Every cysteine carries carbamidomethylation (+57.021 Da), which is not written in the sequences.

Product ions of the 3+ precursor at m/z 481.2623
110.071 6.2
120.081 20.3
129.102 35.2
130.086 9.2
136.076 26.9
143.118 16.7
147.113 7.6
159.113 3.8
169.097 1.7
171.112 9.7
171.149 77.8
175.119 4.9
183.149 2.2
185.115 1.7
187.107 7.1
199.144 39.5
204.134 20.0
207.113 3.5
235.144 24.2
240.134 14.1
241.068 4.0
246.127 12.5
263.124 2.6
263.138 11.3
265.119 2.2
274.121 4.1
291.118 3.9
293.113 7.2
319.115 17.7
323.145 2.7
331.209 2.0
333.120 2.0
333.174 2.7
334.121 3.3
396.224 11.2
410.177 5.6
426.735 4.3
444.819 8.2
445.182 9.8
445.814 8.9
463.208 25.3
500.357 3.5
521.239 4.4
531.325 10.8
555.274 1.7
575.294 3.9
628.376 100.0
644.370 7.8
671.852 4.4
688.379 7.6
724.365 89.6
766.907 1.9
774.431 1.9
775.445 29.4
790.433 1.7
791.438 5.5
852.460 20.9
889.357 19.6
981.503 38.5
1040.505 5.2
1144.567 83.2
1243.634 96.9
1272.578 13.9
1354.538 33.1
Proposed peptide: VVVYEKPFFEGK, very high
Mass error: -0.2 ppm; Intensity explained: 59%; Cleavages seen: 9 of 11; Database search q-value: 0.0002; Protein's organism: Homo sapiens; Residues the ladder does not order: P7-F9
Explained peaks: 120.081 is F immonium, 129.102 is y1-H2O, 130.086 is y1-NH3, 136.076 is Y immonium, 147.113 is y1, 171.149 is a2, 187.107 is y2-NH3, 199.144 is b2, 204.134 is y2, 235.144 is internal VY-CO, 263.138 is internal VY, 265.119 is internal YE-CO, 293.113 is internal YE, 333.174 is y3, 426.735 is y7^2+, 521.239 is internal PFFE, 671.852 is y11^2+, 724.365 is y6, 852.460 is y7, 981.503 is y8, 1144.567 is y9, 1243.634 is y10

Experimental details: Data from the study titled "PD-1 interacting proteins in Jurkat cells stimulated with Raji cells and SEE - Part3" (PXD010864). Taxon: Homo sapiens. Sample conditions: strain: Jurkat T cells with Raji B cells; material: cell lysate; extract: Strep-Tactin affinity purification of PD-1 complexes. Proteins were cut into peptides with trypsin. Note that the instrument was Orbitrap Fusion Lumos. Processing: isotope clusters collapsed and converted to charge 1; other peaks left as measured.